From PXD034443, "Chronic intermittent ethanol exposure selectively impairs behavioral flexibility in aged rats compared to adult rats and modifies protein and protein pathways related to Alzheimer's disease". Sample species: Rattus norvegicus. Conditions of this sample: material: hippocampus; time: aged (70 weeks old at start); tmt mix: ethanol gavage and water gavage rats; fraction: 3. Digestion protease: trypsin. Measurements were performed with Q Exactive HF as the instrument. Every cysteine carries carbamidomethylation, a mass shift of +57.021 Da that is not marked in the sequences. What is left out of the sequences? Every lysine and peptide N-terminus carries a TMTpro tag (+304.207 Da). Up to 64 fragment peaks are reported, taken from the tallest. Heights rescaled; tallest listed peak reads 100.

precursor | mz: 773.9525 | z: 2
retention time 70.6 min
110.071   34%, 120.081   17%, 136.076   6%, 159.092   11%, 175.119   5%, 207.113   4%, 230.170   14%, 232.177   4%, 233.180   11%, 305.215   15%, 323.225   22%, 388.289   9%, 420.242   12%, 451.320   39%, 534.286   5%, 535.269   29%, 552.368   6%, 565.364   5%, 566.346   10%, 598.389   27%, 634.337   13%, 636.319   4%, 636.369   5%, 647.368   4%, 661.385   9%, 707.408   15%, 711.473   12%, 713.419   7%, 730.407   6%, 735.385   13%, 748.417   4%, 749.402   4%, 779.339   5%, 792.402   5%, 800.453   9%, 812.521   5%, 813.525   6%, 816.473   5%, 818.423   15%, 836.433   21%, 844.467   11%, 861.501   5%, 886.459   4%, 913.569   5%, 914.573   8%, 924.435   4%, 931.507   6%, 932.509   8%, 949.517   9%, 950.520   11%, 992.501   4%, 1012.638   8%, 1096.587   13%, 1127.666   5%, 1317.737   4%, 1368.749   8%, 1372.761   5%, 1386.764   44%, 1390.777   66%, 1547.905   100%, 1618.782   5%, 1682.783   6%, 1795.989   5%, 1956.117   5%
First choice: DDVTTIFK - confident, 99%
Molecular formula: C58[13C]14H117N11[15N]4O21; Precursor mass error: +0.3 ppm; Share of listed intensity explained: 33%; Bonds covered: 7 of 7; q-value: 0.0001; Source protein: Hamartin (Tsc1, Q9Z136); Organism: Rattus norvegicus; Precursor neutral mass: 1545.890 Da; Residues the ladder does not order: none
Fragment ions:
110.071   34% <?>, 120.081   17% <F immonium>, 136.076   6% <?>, 159.092   11% <?>, 175.119   5% <?>, 207.113   4% <?>, 230.170   14% <?>, 232.177   4% <?>, 233.180   11% <?>, 305.215   15% <tag ion>, 323.225   22% <?>, 388.289   9% <?>, 420.242   12% <b1>, 451.320   39% <y1>, 534.286   5% <?>, 535.269   29% <b2>, 552.368   6% <?>, 565.364   5% <?>, 566.346   10% <?>, 598.389   27% <y2>, 634.337   13% <b3>, 636.319   4% <?>, 636.369   5% <?>, 647.368   4% <?>, 661.385   9% <?>, 707.408   15% <?>, 711.473   12% <y3>, 713.419   7% <?>, 730.407   6% <?>, 735.385   13% <b4>, 748.417   4% <?>, 749.402   4% <?>, 779.339   5% <?>, 792.402   5% <?>, 800.453   9% <?>, 812.521   5% <y4>, 813.525   6% <?>, 816.473   5% <?>, 818.423   15% <b5-H2O>, 836.433   21% <b5>, 844.467   11% <?>, 861.501   5% <?>, 886.459   4% <?>, 913.569   5% <y5>, 914.573   8% <?>, 924.435   4% <?>, 931.507   6% <b6-H2O>, 932.509   8% <?>, 949.517   9% <b6>, 950.520   11% <?>, 992.501   4% <?>, 1012.638   8% <y6>, 1096.587   13% <b7>, 1127.666   5% <y7>, 1317.737   4% <?>, 1368.749   8% <?>, 1372.761   5% <?>, 1386.764   44% <?>, 1390.777   66% <?>, 1547.905   100% <?>, 1618.782   5% <?>, 1682.783   6% <?>, 1795.989   5% <?>, 1956.117   5% <?>